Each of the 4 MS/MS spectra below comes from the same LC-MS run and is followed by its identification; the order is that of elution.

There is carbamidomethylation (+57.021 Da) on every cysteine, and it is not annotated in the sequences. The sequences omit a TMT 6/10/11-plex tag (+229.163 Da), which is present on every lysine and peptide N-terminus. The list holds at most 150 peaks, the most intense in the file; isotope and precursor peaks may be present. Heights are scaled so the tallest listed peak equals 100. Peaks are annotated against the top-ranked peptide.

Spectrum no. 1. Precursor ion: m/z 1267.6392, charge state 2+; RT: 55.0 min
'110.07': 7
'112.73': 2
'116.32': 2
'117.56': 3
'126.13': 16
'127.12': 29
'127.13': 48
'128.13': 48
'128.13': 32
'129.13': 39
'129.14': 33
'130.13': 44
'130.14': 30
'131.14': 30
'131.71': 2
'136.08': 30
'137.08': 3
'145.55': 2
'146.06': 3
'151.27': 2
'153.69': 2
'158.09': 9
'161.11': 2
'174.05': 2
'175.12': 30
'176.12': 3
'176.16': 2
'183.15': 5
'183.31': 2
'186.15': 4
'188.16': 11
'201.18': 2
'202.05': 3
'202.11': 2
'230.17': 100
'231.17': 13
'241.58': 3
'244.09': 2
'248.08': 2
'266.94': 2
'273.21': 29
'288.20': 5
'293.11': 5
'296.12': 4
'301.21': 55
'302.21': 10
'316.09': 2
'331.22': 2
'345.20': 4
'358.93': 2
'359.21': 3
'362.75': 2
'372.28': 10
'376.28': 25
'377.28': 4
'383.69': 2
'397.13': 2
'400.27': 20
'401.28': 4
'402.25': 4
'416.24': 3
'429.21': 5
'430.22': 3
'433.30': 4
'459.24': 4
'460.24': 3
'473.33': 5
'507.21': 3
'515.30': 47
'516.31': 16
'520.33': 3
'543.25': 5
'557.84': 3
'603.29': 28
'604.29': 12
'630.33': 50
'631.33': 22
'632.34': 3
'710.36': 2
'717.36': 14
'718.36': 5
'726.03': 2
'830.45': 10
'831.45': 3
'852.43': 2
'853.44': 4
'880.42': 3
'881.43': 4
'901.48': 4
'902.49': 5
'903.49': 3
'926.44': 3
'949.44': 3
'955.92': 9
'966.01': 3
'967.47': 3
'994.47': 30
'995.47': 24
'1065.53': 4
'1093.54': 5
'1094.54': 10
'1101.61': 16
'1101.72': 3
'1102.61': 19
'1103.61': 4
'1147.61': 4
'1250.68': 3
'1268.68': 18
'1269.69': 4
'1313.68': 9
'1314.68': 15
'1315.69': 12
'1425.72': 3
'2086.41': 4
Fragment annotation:
230.17 → whole tag
301.21 → b1
630.33 → b4
128.13 → reporter
127.13 → reporter
515.30 → b3
130.13 → reporter
129.13 → reporter
129.14 → reporter
128.13 → reporter
175.12 → y1
136.08 → Y immonium
130.14 → reporter
131.14 → reporter
994.47 → b7
127.12 → reporter
273.21 → a1
603.29 → y4-NH3
995.47 → b7 isotope
631.33 → b4 isotope
400.27 → b2
1102.61 → y9 isotope
1101.61 → y9
516.31 → b3 isotope
126.13 → reporter
717.36 → b5
231.17 → whole tag isotope
604.29 → y4-NH3 isotope
830.45 → y6
302.21 → b1 isotope
372.28 → a2
158.09 → y1-NH3
1313.68 → y11
1093.54 → b8
718.36 → b5 isotope
429.21 → int PIW(+31.99)
288.20 → y2
543.25 → int PIW(+31.99)N
401.28 → b2 isotope
901.48 → y7
1065.53 → a8
402.25 → y3
1103.61 → y9 2nd isotope
880.42 → b6
632.34 → b4 2nd isotope
831.45 → y6 isotope
137.08 → Y immonium isotope
176.12 → y1 isotope
430.22 → int PIW(+31.99) isotope
852.43 → a6
Suggested sequence: AVDDSYNVQPDTVAPIW(+31.99)NLR (confidence 90%)

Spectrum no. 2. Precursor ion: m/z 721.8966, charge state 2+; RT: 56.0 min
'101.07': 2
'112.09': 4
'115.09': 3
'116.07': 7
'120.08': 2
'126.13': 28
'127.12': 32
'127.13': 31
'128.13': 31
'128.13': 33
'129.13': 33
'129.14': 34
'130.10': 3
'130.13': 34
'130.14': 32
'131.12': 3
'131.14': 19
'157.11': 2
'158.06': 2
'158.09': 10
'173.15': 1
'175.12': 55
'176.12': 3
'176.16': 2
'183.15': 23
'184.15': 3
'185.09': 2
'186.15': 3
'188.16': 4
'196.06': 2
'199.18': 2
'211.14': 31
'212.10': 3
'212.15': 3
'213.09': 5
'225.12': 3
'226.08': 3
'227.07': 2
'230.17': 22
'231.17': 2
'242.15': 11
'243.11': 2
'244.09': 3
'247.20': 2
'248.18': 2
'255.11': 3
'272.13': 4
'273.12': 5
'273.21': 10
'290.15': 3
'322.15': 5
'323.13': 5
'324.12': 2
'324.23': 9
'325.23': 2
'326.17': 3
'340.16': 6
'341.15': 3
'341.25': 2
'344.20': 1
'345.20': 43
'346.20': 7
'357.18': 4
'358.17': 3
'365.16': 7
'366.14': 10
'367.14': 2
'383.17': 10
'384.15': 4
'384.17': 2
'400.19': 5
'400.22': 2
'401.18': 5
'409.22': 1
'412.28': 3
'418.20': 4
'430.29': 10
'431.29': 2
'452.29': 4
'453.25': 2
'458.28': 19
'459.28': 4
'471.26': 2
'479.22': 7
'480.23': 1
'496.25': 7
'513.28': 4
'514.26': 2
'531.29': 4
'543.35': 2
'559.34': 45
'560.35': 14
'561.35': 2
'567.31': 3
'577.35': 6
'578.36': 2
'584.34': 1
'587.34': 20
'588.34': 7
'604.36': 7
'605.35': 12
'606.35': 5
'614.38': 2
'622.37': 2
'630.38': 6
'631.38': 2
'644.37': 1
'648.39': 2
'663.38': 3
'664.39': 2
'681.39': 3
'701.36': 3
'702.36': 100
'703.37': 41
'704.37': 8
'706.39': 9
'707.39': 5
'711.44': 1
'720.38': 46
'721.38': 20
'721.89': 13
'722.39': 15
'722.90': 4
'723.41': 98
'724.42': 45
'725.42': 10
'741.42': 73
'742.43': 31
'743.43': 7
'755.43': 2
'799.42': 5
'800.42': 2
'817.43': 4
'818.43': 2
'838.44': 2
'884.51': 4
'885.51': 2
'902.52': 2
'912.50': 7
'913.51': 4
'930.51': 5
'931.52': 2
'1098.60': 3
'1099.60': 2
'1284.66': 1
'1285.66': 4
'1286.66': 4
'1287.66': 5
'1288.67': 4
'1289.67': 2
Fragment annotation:
702.36 → b4
741.42 → y6
175.12 → y1
345.20 → b1
703.37 → b4 isotope
130.13 → reporter
129.14 → reporter
129.13 → reporter
128.13 → reporter
127.12 → reporter
130.14 → reporter
211.14 → int PI
128.13 → reporter
742.43 → y6 isotope
127.13 → reporter
126.13 → reporter
183.15 → int PI-CO
230.17 → whole tag
587.34 → b3-H2O
458.28 → b2
131.14 → reporter
722.39 → precursor++ isotope
721.89 → precursor++
605.35 → b3
242.15 → int IQ
158.09 → y1-NH3
430.29 → a2
324.23 → int PII
704.37 → b4 2nd isotope
912.50 → b6
743.43 → y6 2nd isotope
588.34 → b3-H2O isotope
346.20 → b1 isotope
577.35 → a3
400.19 → y3-H2O
799.42 → b5
401.18 → y3-NH3
273.12 → y2-NH3
606.35 → b3 isotope
112.09 → R-NH3 immonium
357.18 → int IQD
272.13 → y2-H2O
913.51 → b6 isotope
452.29 → int PIIQ
418.20 → y3
884.51 → a6
722.90 → precursor++ 2nd isotope
513.28 → y4-H2O
459.28 → b2 isotope
531.29 → y4
176.12 → y1 isotope
290.15 → y2
212.15 → int PI isotope
244.09 → int QD
567.31 → int PIIQD
184.15 → int PI-CO isotope
1098.60 → y9
157.11 → y1-H2O
1099.60 → y9 isotope
800.42 → b5 isotope
885.51 → a6 isotope
101.07 → Q immonium
514.26 → y4-NH3
120.08 → F immonium
431.29 → a2 isotope
231.17 → whole tag isotope
578.36 → a3 isotope
838.44 → y7
325.23 → int PII isotope
644.37 → y5
Suggested sequence: DLFD(-18.01)PIIQDR (confidence 90%)

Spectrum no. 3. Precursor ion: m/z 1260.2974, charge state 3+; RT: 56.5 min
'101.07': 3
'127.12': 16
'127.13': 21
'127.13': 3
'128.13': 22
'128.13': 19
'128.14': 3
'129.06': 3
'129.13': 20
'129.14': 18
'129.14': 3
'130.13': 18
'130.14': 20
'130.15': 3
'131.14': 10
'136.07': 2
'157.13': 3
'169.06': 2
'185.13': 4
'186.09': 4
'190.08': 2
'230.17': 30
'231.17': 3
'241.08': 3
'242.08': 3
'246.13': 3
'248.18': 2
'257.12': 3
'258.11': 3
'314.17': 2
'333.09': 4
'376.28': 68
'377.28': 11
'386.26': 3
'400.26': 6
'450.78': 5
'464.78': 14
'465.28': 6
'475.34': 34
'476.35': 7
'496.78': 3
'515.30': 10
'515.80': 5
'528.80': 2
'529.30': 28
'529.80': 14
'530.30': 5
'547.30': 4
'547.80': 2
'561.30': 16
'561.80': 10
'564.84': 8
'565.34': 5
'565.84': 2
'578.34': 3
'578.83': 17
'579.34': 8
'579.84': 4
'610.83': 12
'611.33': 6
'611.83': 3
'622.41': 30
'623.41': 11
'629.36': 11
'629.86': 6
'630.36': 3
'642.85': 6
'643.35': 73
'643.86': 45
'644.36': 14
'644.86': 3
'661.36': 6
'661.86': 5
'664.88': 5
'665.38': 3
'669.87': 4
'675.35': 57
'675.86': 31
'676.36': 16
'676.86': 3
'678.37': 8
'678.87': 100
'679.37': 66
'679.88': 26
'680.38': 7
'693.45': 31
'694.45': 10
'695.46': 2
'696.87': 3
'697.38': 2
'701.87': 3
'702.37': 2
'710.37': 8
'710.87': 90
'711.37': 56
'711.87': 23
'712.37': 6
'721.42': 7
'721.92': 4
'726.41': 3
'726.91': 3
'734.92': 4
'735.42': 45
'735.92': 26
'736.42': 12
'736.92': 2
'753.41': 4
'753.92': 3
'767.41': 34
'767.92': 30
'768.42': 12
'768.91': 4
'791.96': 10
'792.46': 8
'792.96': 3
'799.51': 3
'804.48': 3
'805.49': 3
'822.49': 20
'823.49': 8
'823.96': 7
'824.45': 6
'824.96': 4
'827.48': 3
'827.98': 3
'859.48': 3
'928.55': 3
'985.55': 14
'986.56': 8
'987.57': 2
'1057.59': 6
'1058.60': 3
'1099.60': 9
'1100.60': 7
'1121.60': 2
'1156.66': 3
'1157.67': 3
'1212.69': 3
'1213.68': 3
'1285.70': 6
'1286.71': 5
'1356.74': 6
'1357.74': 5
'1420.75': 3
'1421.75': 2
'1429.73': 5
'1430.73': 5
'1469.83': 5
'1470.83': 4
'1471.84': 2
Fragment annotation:
710.87 → b8++
376.28 → y1
675.35 → b7++
711.37 → b8++ isotope
767.41 → b9++
475.34 → y2
675.86 → b7++ isotope
693.45 → y4
230.17 → whole tag
622.41 → y3
767.92 → b9++ isotope
711.87 → b8++ 2nd isotope
128.13 → reporter
127.13 → reporter
130.14 → reporter
822.49 → y5
129.13 → reporter
128.13 → reporter
130.13 → reporter
129.14 → reporter
561.30 → b5++
676.36 → b7++ 2nd isotope
127.12 → reporter
985.55 → y6
768.42 → b9++ 2nd isotope
610.83 → b6++
623.41 → y3 isotope
377.28 → y1 isotope
694.45 → y4 isotope
131.14 → reporter
561.80 → b5++ isotope
1099.60 → y7
986.56 → y6 isotope
823.49 → y5 isotope
1100.60 → y7 isotope
476.35 → y2 isotope
823.96 → b10++
611.33 → b6++ isotope
824.45 → b10++ isotope
1285.70 → b7-CH4SO
1057.59 → b5-CH4SO
712.37 → b8++ 3rd isotope
1356.74 → b8-CH4SO
1469.83 → b9-CH4SO
1430.73 → y10 isotope
1357.74 → b8-CH4SO isotope
1429.73 → y10
1286.71 → b7-CH4SO isotope
768.91 → b9++ 3rd isotope
185.13 → int AL
1470.83 → b9-CH4SO isotope
186.09 → int GQ
333.09 → int N(+0.98)GC
1058.60 → b5-CH4SO isotope
676.86 → b7++ 3rd isotope
157.13 → int AL-CO
129.14 → reporter
127.13 → reporter
496.78 → b4++
928.55 → b4-CH4SO
1213.68 → y8 isotope
257.12 → int AGQ
101.07 → Q immonium
128.14 → reporter
805.49 → y5-H2O isotope
1156.66 → b6-CH4SO
129.06 → int AG
130.15 → reporter
799.51 → b3-CH4SO
231.17 → whole tag isotope
701.87 → b8-H2O++
1420.75 → b8
1157.67 → b6-CH4SO isotope
804.48 → y5-H2O
859.48 → b11++
258.11 → int QE
611.83 → b6++ 2nd isotope
1212.69 → y8
136.07 → Y immonium
702.37 → b8-H2O++ isotope
1121.60 → b5
987.57 → y6 2nd isotope
1421.75 → b8 isotope
695.46 → y4 2nd isotope
1471.84 → b9-CH4SO 2nd isotope
314.17 → int EAL
Suggested sequence: M(+15.99)KEEEVEALLAGQEDSN(+0.98)GCINYEAFVK at M+1 (confidence 85%)

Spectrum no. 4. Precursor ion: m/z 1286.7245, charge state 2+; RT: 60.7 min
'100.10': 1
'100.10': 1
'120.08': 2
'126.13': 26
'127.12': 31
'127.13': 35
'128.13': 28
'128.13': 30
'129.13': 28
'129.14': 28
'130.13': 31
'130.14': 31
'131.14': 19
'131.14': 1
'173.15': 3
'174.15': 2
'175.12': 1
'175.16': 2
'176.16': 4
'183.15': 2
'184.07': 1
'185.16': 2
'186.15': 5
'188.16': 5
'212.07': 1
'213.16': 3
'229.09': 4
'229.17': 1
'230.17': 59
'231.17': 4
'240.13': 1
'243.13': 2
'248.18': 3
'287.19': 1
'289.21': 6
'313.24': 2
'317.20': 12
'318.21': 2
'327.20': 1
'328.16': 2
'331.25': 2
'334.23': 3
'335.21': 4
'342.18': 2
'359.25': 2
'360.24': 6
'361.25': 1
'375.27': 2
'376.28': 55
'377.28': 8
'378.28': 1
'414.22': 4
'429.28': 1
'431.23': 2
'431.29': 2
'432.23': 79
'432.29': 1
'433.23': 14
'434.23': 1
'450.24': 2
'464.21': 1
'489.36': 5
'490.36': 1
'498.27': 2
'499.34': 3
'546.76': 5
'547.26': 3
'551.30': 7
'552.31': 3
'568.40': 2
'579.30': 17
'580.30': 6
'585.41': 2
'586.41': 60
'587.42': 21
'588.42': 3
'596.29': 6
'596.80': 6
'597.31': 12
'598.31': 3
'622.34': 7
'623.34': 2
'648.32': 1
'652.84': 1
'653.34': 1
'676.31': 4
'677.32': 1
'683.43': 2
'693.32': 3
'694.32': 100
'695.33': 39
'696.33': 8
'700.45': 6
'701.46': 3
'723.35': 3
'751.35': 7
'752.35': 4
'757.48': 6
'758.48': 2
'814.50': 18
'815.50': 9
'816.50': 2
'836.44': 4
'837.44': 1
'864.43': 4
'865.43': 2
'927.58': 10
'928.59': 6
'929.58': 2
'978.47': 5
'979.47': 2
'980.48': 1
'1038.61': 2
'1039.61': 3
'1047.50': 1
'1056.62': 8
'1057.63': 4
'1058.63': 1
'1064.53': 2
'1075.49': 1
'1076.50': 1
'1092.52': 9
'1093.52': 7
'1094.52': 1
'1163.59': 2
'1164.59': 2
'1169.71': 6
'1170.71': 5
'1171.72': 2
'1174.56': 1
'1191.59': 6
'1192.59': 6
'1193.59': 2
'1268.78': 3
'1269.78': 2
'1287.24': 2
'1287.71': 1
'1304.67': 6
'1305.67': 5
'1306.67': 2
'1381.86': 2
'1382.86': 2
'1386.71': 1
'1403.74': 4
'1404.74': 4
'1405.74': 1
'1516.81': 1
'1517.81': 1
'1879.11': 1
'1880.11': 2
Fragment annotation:
694.32 → b4
432.23 → b2
586.41 → y3
230.17 → whole tag
376.28 → y1
695.33 → b4 isotope
127.13 → reporter
130.13 → reporter
127.12 → reporter
130.14 → reporter
128.13 → reporter
128.13 → reporter
129.14 → reporter
129.13 → reporter
126.13 → reporter
587.42 → y3 isotope
131.14 → reporter
814.50 → y6
579.30 → b3
433.23 → b2 isotope
317.20 → b1
927.58 → y7
815.50 → y6 isotope
1092.52 → b8
377.28 → y1 isotope
1056.62 → y8
696.33 → b4 2nd isotope
751.35 → b5
1093.52 → b8 isotope
551.30 → a3
928.59 → y7 isotope
1304.67 → b10
289.21 → a1
1192.59 → b9 isotope
757.48 → y5
1191.59 → b9
580.30 → b3 isotope
1169.71 → y9
700.45 → y4
1305.67 → b10 isotope
1170.71 → y9 isotope
489.36 → y2
978.47 → b7
1404.74 → b11 isotope
836.44 → a6
231.17 → whole tag isotope
1403.74 → b11
1057.63 → y8 isotope
676.31 → b4-H2O
864.43 → b6
414.22 → b2-H2O
752.35 → b5 isotope
229.09 → int NN
1268.78 → y10
588.42 → y3 2nd isotope
552.31 → a3 isotope
213.16 → int VL
723.35 → a5
701.46 → y4 isotope
1039.61 → y8-H2O isotope
568.40 → y3-H2O
328.16 → int NNV
1163.59 → a9
1382.86 → y11 isotope
243.13 → int IE
758.48 → y5 isotope
865.43 → b6 isotope
1038.61 → y8-H2O
1381.86 → y11
1171.72 → y9 2nd isotope
185.16 → int VL-CO
816.50 → y6 2nd isotope
979.47 → b7 isotope
1269.78 → y10 isotope
1164.59 → a9 isotope
1193.59 → b9 2nd isotope
120.08 → F immonium
1064.53 → a8
342.18 → int LNN
683.43 → y4-NH3
929.58 → y7 2nd isotope
1306.67 → b10 2nd isotope
359.25 → y1-NH3
318.21 → b1 isotope
1880.11 → y16 isotope
837.44 → a6 isotope
1075.49 → b8-NH3
434.23 → b2 2nd isotope
1405.74 → b11 2nd isotope
1386.71 → b11-NH3
980.48 → b7 2nd isotope
1094.52 → b8 2nd isotope
1174.56 → b9-NH3
327.20 → int NVL
1058.63 → y8 2nd isotope
1879.11 → y16
1517.81 → b12 isotope
677.32 → b4-H2O isotope
378.28 → y1 2nd isotope
1076.50 → b8-NH3 isotope
490.36 → y2 isotope
131.14 → reporter
1516.81 → b12
Suggested sequence: SDFN(+0.98)GLNNVLVIELGGNPLK (confidence 99%)

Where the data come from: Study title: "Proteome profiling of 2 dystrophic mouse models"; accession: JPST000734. The sample was prepared from Mus musculus. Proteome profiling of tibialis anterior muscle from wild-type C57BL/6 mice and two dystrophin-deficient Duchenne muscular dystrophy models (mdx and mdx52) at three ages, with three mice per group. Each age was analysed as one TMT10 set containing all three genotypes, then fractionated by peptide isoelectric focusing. enzyme=trypsin. Setup: Q Exactive, HCD.